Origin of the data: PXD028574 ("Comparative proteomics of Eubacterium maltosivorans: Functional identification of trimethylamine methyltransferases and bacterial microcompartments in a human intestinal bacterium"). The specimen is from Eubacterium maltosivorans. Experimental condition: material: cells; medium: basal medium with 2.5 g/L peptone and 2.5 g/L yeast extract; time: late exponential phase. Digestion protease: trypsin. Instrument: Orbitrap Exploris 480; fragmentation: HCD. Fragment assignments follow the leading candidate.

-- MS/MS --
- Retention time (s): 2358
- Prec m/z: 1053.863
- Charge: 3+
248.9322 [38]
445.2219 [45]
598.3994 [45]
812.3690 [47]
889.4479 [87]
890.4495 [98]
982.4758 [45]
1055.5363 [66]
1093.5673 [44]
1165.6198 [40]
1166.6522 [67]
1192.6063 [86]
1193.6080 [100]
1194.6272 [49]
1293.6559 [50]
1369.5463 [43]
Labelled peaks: 812.3690 is y7 | 982.4758 is y9 | 1093.5673 is b9 | 1192.6063 is y11 | 1193.6080 is y11 isotope | 1293.6559 is y12
Potential peptides:
#1 IRFGYEDVIAAGGSESTITPLGIAGFQSM[Oxidation]R (60%)
Neutral mass: 3158.567 Da